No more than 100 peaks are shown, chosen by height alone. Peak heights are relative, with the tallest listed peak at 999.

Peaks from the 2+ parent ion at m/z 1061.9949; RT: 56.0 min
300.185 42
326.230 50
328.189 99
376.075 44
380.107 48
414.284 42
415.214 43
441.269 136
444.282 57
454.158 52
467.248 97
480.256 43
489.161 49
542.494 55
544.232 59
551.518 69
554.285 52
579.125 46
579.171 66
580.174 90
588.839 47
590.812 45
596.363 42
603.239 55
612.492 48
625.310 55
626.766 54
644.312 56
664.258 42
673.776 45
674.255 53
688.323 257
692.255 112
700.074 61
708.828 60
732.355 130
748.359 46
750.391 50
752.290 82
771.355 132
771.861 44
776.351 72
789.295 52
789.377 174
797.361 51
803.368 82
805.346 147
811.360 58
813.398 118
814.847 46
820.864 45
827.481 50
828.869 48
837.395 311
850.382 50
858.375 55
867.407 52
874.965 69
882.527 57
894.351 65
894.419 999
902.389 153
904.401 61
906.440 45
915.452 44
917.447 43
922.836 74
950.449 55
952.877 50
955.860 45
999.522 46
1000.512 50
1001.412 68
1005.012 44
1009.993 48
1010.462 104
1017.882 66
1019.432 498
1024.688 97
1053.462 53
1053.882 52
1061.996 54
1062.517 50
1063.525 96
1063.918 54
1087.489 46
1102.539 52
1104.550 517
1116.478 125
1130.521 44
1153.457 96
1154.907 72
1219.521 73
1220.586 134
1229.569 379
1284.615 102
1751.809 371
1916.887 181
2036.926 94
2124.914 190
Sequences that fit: {"NDKSDKTDDYDIEIAPQR": "60%", "anything else": "40%"}
Peaks accounted for: 688.32 is b6, 771.36 is b7-H2O, 789.38 is b7, 902.39 is b16-NH3++, 904.40 is b8, 1001.41 is b9-H2O, 1019.43 is b9, 1062.00 is p++, 1104.55 is y9

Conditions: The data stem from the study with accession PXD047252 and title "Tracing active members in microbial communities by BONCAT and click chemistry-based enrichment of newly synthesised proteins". The study's record names Saccharomyces cerevisiae and Escherichia coli str. K-12 substr. W3110. Experimental condition: extract: newly synthesised protein eluate (amino acid-blocked streptavidin beads). The digestion used trypsin. Spectra from Bruker Daltonics timsTOF series.